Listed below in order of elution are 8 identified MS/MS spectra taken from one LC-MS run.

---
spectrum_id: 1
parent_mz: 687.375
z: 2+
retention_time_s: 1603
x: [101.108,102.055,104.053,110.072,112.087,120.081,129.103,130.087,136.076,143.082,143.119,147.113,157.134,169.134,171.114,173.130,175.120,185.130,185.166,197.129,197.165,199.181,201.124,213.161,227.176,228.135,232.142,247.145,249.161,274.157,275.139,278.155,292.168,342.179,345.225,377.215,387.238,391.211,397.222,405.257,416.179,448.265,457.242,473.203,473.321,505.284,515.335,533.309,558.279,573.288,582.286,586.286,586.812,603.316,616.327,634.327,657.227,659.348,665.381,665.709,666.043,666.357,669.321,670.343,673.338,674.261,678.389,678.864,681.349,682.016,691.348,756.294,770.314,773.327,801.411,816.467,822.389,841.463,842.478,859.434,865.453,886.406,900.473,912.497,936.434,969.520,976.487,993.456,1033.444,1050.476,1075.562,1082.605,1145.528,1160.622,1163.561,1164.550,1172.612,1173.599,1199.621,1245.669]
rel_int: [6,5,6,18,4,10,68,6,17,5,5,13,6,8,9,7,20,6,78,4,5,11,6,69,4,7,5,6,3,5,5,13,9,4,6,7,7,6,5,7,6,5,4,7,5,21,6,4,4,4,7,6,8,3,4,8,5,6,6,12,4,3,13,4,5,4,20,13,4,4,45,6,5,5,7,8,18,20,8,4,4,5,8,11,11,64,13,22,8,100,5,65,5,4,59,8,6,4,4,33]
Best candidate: AASNIVQEVMRR - high
PTMs: none
Bonds covered: 3 of 11
Precursor neutral mass: 1372.735 Da
Marked peaks: y1 (175.120); p-NH3++ (678.864); y7-NH3 (900.473); y6-NH3 (801.411); M immonium (104.053); b2 (143.082); y5-NH3 (673.338); E immonium (102.055); b11 (1199.621); y10++ (616.327); R-NH3 immonium (112.087); b5 (457.242); b7-H2O (666.357)
Another precursor seems to contribute: VLLGGNMGEGAVMK [z=2] - y1 (147.113); b2 (213.161); y2 (278.155); y5 (505.284); y6 (634.327); y7 (691.348); y8 (822.389); y9 (936.434); y10 (993.456); y11 (1050.476); y12 (1163.561)

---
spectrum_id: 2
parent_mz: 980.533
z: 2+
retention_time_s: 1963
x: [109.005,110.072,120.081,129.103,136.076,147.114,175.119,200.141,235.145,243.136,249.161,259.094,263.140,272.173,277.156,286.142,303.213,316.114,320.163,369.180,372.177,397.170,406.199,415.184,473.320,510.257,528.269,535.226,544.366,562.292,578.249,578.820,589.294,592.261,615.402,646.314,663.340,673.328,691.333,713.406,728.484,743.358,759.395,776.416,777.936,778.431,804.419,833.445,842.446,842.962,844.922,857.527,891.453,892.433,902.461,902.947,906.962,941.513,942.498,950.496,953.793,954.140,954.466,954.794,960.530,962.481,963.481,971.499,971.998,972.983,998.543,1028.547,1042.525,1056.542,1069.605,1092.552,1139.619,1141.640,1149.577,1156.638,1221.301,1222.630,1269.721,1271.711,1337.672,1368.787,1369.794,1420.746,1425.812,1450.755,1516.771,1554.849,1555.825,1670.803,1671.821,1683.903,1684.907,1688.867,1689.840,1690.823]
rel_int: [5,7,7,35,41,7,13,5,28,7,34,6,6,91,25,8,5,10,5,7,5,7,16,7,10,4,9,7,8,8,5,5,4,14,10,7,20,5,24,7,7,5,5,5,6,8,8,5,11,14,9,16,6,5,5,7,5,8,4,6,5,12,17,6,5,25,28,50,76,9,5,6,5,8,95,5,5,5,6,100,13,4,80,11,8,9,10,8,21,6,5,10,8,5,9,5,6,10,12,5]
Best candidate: YLEEGVLSPDELAAGLRK - very high
PTMs: none
Bonds covered: 14 of 17
Precursor neutral mass: 1959.051 Da
Marked peaks: y11 (1156.638); y10 (1069.605); y12 (1269.721); p-NH3++ (971.998); Y immonium (136.076); y1-H2O (129.103); a2 (249.161); b2 (277.156); b6 (691.333); y14 (1425.812); a6 (663.340); y8 (857.527); b3 (406.199); b5 (592.261); y16++ (842.446); int. EEG (316.114); y15 (1554.849); y13 iso1 (1369.794); y4 (473.320); y6 (615.402); y13 (1368.787); int. EGV (286.142); y5 (544.366); b7 (804.419); y15++ iso1 (778.431); y1 (147.114); y14++ (713.406); y7 (728.484); int. EEGV (415.184); int. LE (243.136); y15++ (777.936); b8 (891.453); int. EE (259.094); y16 iso1 (1684.907); y16-H2O++ (833.445); int. LEE (372.177); b6-H2O (673.328); y16 (1683.903); y2 (303.213); y11-NH3 (1139.619); y11++ (578.820)

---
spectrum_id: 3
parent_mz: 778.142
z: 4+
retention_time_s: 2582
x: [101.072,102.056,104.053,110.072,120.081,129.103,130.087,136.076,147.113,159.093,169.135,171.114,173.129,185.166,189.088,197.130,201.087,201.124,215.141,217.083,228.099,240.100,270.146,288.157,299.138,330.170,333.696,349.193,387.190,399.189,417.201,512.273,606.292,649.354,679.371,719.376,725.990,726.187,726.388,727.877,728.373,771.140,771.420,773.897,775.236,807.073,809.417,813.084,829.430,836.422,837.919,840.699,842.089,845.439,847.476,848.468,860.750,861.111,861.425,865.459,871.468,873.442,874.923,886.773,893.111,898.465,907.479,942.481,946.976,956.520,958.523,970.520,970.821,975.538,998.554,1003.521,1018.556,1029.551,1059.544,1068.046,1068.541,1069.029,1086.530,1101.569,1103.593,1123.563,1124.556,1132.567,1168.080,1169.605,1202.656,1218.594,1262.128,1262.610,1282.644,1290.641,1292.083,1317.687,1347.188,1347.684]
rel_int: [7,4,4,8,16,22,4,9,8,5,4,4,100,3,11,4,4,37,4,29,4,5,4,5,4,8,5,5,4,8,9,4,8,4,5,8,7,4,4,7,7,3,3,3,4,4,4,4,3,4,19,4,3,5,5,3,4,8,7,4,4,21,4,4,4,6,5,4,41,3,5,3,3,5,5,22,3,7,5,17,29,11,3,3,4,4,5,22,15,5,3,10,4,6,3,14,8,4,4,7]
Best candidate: TVSELGSTAEEIFAGYHDVQQKLGAEAMK - very high
PTMs: none
Bonds covered: 24 of 28
Precursor neutral mass: 3108.539 Da
Marked peaks: a2 (173.129); y17++ (946.976); b2 (201.124); int. SE (217.083); y19++ iso1 (1068.541); y18++ (1003.521); y1-H2O (129.103); y20++ (1132.567); y16++ (873.442); y15++ (837.919); y19++ (1068.046); F immonium (120.081); y21++ (1168.080); y24++ (1290.641); int. ST (189.088); y22++ (1218.594); b4 (417.201); Y immonium (136.076); H immonium (110.072); y6 (606.292); b4-H2O (399.189); y7 (719.376); int. SEL (330.170); y1 (147.113); Q immonium (101.072); y25++ iso1 (1347.684); y13++ iso1 (728.373); y13++ (727.877); y25+++ (898.465); b3 (288.157); y9-NH3 (958.523); y8 (847.476); y3 (349.193); y9 (975.538); y19-NH3++ (1059.544); b5-H2O (512.273); M immonium (104.053); int. AE (201.087); E immonium (102.056); y12 (1317.687); y14++ (809.417); y10 (1103.593); y20-H2O++ (1123.563); int. LG (171.114); int. SELG (387.190); b3-H2O (270.146); y24+++ (860.750); y25++ (1347.188); y23++ (1262.128); y1-NH3 (130.087); y11 (1202.656); p-NH3++++ (773.897)

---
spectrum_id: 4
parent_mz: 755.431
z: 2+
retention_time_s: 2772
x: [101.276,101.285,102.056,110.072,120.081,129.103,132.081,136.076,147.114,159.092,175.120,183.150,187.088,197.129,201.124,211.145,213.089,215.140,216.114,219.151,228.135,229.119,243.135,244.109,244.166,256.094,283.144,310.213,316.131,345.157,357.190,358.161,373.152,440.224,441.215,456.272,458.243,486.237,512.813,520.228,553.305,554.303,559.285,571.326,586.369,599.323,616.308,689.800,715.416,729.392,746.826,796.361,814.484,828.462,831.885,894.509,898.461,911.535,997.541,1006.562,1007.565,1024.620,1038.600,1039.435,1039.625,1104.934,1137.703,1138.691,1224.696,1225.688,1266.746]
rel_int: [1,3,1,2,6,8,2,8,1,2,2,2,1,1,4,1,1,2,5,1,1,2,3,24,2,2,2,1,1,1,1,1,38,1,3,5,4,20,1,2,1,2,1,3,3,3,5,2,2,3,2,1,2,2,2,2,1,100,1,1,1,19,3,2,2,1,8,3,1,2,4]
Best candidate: GWEIIPVENLLAR - very high
PTMs: none
Bonds covered: 8 of 12
Precursor neutral mass: 1508.847 Da
Marked peaks: y8 (911.535); b3 (373.152); b2 (244.109); b4 (486.237); y9 (1024.620); y10 (1137.703); y8++ (456.272); a2 (216.114); a4 (458.243); y11 (1266.746); int. VE-CO (201.124); a5 (571.326); int. EI (243.135); b5 (599.323); y5 (586.369); y8-NH3 (894.509); int. VE (229.119); int. EI-CO (215.140); y1 (175.120); W immonium (159.092); y6 (715.416); y7 (814.484); int. IP-CO (183.150); E immonium (102.056); int. IP (211.145); int. IPV (310.213); int. PV (197.129); int. WE (316.131); int. NL (228.135); y9++ (512.813); a3 (345.157)

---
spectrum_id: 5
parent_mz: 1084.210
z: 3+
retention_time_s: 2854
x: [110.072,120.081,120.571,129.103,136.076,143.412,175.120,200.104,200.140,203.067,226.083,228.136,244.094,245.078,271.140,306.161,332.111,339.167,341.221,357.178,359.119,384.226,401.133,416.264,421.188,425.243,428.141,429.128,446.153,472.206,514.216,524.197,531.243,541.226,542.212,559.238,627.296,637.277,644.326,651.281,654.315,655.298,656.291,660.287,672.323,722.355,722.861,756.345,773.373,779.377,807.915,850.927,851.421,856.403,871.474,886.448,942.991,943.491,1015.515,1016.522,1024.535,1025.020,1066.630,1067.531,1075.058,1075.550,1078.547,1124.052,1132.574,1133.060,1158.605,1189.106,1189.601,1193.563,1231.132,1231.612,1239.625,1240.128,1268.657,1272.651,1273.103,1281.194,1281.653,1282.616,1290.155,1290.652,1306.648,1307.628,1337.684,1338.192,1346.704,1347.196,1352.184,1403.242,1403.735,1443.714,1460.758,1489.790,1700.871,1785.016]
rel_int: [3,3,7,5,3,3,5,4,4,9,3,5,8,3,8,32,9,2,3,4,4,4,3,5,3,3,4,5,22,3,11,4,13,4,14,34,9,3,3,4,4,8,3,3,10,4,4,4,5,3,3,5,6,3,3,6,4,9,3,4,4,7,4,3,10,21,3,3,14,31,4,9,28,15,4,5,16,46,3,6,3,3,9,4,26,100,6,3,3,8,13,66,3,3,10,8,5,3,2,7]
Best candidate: SDENLLTTLDTYLASGIHIGTQQKTEDMR - very high
PTMs: none
Bonds covered: 21 of 28
Precursor neutral mass: 3249.608 Da
Marked peaks: b5 (559.238); y2 (306.161); y23++ (1290.155); b4 (446.153); y19++ iso1 (1075.550); y22++ (1239.625); y10 (1193.563); b5-NH3 (542.212); y20++ (1132.574); y24++ (1346.704); a5 (531.243); y19++ (1075.058); b6 (672.323); y21++ (1189.106); y23-NH3++ (1281.653); b3 (332.111); b2 (203.067); b6-NH3 (655.298); int. EN (244.094); y12 (1443.714); y24-NH3++ (1338.192); y15++ iso1 (851.421); y16++ (886.448); y11 (1306.648); y15++ (850.927); b4-NH3 (429.128); y1 (175.120); int. NL (228.136); b7 (773.373); y18++ (1024.535); b6-H2O (654.315); y12++ iso1 (722.861); b5-H2O (541.226); b7-NH3 (756.345); y12++ (722.355); int. DEN (359.119); int. NL-CO (200.140); b4-H2O (428.141); y22-NH3++ (1231.132); y17++ (942.991); int. ENL (357.178); y5 (651.281); y18-H2O++ (1015.515); y6 (779.377); b8-H2O (856.403); y24-H2O++ (1337.684); a6 (644.326); y20-NH3++ (1124.052); Y immonium (136.076); int. DENL (472.206); H immonium (110.072); y25++ (1403.242); y3 (421.188); int. EN-H2O (226.083); int. NLL (341.221); int. DE (245.078); p-NH3+++ (1078.547); y15 (1700.871); int. ENL-H2O (339.167)

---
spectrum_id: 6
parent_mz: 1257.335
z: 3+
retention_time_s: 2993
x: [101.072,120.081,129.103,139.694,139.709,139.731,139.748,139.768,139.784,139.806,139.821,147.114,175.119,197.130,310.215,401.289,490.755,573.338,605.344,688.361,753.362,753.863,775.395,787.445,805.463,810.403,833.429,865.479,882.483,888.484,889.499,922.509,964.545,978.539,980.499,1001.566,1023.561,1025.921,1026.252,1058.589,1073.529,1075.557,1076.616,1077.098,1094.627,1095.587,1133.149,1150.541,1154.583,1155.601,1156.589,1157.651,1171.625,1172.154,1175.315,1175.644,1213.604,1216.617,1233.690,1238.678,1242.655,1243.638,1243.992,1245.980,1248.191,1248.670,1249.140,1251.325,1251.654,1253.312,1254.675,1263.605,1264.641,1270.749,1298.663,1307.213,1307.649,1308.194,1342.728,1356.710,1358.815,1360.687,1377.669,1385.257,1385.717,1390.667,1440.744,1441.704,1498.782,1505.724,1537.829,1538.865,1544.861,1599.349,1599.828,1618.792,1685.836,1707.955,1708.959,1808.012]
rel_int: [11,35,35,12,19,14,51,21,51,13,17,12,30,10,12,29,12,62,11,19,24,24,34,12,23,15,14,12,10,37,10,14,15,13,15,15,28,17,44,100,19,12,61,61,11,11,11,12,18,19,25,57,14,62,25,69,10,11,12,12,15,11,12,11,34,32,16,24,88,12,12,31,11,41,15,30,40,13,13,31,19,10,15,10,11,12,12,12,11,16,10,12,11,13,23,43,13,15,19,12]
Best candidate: MDLYGDGREIINQLPVINSENKLVGILSDGDILR - high
PTMs: none
Bonds covered: 17 of 33
Precursor neutral mass: 3768.983 Da
Marked peaks: y10 (1058.589); p-NH3+++ (1251.654); y32+++ iso1 (1175.644); y5 (573.338); y20++ (1076.616); y11 (1157.651); b14 (1618.792); y12 (1270.749); y8 (888.484); y7 (775.395); b24++ (1356.710); b11 (1263.605); y1 (175.119); y3 (401.289); y32+++ (1175.315); p-H2O+++ (1251.325); b13++ iso1 (753.863); b13++ (753.362); y6 (688.361); b13 (1505.724); b23-NH3++ (1298.663); b12 (1377.669); y9 (1001.566); b29++ (1599.349); y18++ (978.539); b10 (1150.541); int. LPV (310.215); Q immonium (101.072); y21++ (1133.149)

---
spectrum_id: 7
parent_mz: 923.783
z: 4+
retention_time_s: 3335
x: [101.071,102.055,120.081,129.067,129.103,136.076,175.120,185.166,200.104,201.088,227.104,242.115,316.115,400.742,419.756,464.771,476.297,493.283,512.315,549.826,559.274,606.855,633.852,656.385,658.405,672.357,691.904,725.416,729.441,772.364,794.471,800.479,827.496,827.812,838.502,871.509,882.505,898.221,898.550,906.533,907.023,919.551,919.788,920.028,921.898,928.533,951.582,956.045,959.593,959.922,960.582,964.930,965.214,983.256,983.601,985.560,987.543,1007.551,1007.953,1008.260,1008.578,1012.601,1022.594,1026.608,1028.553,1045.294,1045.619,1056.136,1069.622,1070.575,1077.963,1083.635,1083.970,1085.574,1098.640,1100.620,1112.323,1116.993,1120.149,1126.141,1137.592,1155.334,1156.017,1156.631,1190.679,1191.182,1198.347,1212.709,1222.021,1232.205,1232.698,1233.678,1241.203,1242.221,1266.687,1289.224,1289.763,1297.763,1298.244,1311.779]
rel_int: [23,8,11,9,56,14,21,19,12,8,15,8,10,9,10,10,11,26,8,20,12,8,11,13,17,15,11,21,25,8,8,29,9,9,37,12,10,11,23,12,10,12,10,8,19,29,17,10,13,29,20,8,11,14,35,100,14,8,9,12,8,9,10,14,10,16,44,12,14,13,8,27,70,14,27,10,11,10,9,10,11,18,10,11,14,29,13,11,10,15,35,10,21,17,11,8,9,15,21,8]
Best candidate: ASTVAEIKPTTLVAAQSLVKELETLIGGAAANGAIKR - very high
PTMs: none
Bonds covered: 22 of 36
Precursor neutral mass: 3691.103 Da
Marked peaks: y11 (985.560); b24-NH3++ (1232.698); y8 (800.479); y10 (928.533); y24++ (1191.182); y12 (1098.640); y11++ (493.283); y7 (729.441); Q immonium (101.071); y1 (175.120); b24++ (1241.203); y12++ (549.826); y6 (658.405); y31+++ (1045.294); b7 (672.357); b24-H2O++ (1232.205); b25++ (1297.763); b23++ (1190.679); b21++ (1069.622); b13++ (656.385); y9 (871.509); y21++ (1056.136); y18++ (906.533); b6 (559.274); int. GAA (200.104); b14++ (691.904); b12 (1212.709); b22++ (1126.141); y19++ (956.045); b18-H2O++ (882.505); y10++ (464.771); y22++ (1120.149); y25+++ (827.496); y8++ (400.742); b24+++ (827.812); y20++ (1012.601); b3-H2O (242.115); b13 (1311.779); y24+++ (794.471); b25-NH3++ (1289.224); E immonium (102.055); b12++ (606.855)

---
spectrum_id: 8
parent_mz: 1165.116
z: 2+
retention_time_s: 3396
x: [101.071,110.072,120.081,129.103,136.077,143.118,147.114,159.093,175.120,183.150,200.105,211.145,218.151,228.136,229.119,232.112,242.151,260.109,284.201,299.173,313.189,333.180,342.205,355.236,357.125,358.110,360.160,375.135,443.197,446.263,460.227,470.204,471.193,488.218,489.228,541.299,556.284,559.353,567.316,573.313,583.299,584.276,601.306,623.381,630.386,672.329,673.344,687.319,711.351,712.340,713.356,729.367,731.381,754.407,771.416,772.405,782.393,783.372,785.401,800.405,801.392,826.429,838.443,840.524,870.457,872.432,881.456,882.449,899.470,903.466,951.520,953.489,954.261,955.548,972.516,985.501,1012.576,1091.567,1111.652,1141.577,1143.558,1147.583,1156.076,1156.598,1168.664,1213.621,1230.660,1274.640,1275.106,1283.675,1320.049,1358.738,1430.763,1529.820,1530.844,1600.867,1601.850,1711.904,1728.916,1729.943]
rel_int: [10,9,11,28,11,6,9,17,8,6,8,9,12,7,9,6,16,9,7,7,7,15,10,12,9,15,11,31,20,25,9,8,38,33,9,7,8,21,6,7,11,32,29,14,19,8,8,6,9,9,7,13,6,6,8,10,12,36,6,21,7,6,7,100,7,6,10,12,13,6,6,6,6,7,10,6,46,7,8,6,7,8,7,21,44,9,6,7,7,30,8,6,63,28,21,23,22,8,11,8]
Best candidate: QMDLLQAVFDGVGDPLALLDAK - very high
PTMs: none
Bonds covered: 19 of 21
Precursor neutral mass: 2328.217 Da
Marked peaks: y8 (840.524); y14 (1430.763); y10 (1012.576); y12 (1168.664); b4-NH3 (471.193); b7-NH3 (783.372); b4 (488.218); b5-NH3 (584.276); b3 (375.135); y13 (1283.675); b5 (601.306); y1-H2O (129.103); y15 (1529.820); y4 (446.263); y16 (1600.867); y5 (559.353); p-NH3++ (1156.598); b7 (800.405); y6 (630.386); int. LQ (242.151); y3 (333.180); b3-NH3 (358.110); int. PLALLD (623.381); b8 (899.470); b6 (729.367); int. LLQ (355.236); b7-H2O (782.393); y2 (218.151); b8-NH3 (882.449); int. MDL (360.160); b5-H2O (583.299); F immonium (120.081); y17 (1728.916); a1 (101.071); b8-H2O (881.456); a7 (772.405); int. DLL (342.205); b2 (260.109); int. PL (211.145); a4 (460.227); y1 (147.114); int. DL (229.119); b3-H2O (357.125); b6-H2O (711.351); b6-NH3 (712.340); b4-H2O (470.204); y17-NH3 (1711.904); y11 (1111.652); int. QA (200.105); int. QAV (299.173); a5 (573.313); b10-H2O (1143.558); int. LQA (313.189); y9 (955.548); int. PL-CO (183.150); a2 (232.112)

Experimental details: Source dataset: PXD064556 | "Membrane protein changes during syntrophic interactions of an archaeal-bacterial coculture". Species listed for the study: Nitratidesulfovibrio vulgaris str. Hildenborough and Methanococcus maripaludis S2. Sample details: material: whole cells; medium: CCMA medium, anaerobic, 37 °C; time: stationary phase. Protease for the digest: trypsin. Fragmentation: HCD; instrument: Orbitrap Exploris 480.